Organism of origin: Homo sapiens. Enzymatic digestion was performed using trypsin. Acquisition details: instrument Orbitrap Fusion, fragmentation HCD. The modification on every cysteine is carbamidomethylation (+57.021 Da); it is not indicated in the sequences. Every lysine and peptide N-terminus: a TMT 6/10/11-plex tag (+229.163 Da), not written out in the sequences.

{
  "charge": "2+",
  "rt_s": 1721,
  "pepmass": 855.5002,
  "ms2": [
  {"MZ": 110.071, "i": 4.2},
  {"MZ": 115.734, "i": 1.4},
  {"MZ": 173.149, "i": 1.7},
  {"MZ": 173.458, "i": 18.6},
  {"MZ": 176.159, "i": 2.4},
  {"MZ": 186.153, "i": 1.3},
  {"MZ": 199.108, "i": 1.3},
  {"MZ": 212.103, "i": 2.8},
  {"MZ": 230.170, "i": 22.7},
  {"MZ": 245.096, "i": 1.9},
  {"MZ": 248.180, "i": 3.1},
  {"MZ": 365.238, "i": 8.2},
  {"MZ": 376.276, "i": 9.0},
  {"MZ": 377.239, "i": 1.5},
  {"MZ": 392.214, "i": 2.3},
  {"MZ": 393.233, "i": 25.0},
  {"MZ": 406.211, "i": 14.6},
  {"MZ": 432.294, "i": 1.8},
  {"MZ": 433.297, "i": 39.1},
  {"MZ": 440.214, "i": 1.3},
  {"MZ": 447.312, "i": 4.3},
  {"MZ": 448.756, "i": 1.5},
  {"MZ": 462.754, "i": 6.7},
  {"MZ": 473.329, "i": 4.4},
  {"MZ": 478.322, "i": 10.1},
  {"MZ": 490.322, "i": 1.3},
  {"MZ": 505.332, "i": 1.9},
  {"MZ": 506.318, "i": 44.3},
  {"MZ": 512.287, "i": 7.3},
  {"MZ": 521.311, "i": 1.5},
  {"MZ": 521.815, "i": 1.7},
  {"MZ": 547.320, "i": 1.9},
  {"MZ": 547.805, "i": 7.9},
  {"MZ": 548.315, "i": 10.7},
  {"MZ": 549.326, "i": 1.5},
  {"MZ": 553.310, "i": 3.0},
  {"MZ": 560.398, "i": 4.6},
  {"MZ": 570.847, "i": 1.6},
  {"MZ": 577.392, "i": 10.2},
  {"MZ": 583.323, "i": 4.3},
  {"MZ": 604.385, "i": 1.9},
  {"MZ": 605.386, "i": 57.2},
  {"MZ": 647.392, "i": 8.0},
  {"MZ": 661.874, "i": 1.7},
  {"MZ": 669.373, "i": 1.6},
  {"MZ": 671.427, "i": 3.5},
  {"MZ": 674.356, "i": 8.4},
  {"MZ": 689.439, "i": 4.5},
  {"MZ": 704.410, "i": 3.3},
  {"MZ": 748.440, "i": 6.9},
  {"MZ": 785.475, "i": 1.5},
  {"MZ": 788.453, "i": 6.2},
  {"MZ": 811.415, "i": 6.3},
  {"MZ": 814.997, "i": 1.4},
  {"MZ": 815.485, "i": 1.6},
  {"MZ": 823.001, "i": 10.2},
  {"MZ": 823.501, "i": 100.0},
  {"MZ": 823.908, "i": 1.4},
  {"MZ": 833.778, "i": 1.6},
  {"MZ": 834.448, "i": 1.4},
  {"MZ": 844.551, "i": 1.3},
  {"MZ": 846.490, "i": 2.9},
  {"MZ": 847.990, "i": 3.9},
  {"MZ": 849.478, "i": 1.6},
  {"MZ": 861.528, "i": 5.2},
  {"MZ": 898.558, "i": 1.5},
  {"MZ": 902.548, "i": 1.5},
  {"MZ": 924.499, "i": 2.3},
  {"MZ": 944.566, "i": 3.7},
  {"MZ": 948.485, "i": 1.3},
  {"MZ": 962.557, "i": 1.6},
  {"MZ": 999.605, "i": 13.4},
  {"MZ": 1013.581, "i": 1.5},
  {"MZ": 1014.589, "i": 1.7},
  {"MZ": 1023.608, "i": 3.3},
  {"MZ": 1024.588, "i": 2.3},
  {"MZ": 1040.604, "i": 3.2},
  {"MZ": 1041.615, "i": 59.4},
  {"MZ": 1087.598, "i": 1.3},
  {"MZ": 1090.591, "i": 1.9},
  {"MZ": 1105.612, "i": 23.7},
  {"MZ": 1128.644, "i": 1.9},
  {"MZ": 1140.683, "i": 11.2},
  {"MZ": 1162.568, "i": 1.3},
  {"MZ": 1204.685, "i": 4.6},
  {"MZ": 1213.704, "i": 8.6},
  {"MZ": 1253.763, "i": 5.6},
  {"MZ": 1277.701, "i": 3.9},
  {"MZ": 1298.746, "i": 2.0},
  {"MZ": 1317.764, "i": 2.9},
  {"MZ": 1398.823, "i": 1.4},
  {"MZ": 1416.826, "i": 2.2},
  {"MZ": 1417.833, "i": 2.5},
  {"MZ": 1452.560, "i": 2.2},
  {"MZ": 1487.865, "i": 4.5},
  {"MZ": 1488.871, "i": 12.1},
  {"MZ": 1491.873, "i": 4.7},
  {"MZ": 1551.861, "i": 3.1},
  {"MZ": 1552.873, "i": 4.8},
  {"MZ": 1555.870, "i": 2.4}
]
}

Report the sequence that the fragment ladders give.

For the precursor at m/z 855.5002 in charge state 2+, the neutral mass is 1708.986 Da.

With water plus a proton (19.018) as the starting point, the y ladder from the C-terminus reads:
y1 376.276: +357.258 = K(+229.16)
y2 433.297: +57.021 = G
y4 647.392: +214.095 = a gap, perhaps D + V
y5 748.440: +101.048 = T
y6 861.528: +113.088 = L/I
y8 1105.612: +244.084 = a gap, perhaps D + E, or M(+15.99) + P
y9 1204.685: +99.073 = V
y10 1317.764: +113.079 = L/I
MH+ - last y ion: 392.23 = Y with the terminal +229.16

b-ion ladder, read starting at the N-terminus, from a single proton (1.007):
b1 393.233: +392.226 = Y with the terminal +229.16
b2 506.318: +113.085 = L/I
b3 605.386: +99.068 = V
b5 849.478: +244.092 = a gap, perhaps M(+15.99) + P
b6 962.557: +113.079 = L/I
b? 1277.701: +315.144 = an unresolved gap
The last b ion falls 414.28 short of MH+ minus water, which corresponds to a gap, perhaps G + K(+229.16)

Combined: YLV[244.092 Da]LT[214.095 Da]GK. These steps give only the mass of each gap. L stands for leucine or isoleucine, which have the same mass.

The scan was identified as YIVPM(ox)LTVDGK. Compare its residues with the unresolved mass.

244.092: PM(ox), 244.088 by calculation
214.095: VD, 214.095 by calculation
Peptide mass: 1708.984 Da (calculated).

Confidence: 99%
Peaks accounted for: 376.276 = y1 +K, 433.297 = y2 +G, 647.392 = y4 +VD, 748.440 = y5 +T, 861.528 = y6 +L, 1105.612 = y8 +PM(ox), 553.310 = y8^2, 1204.685 = y9 +V, 1317.764 = y10 +I, 393.233 = b1 +Y, 506.318 = b2 +I, 605.386 = b3 +V, 849.478 = b5 +PM(ox), 962.557 = b6 +L, 1277.701 = b9 +TVD, 944.566 = y7-CH4SO, 1041.615 = y8-CH4SO, 1087.598 = y8-H2O, 521.311 = y8-CH4SO^2, 1140.683 = y9-CH4SO, 1253.763 = y10-CH4SO, 785.475 = b5-CH4SO, 898.558 = b6-CH4SO, 999.605 = b7-CH4SO, 1213.704 = b9-CH4SO, 365.238 = a1, 478.322 = a2, 577.392 = a3, 823.501 = prec-CH4SO^2, 846.490 = prec-H2O^2, 230.170 = whole tag, 521.815 = y8-CH4SO^2 iso1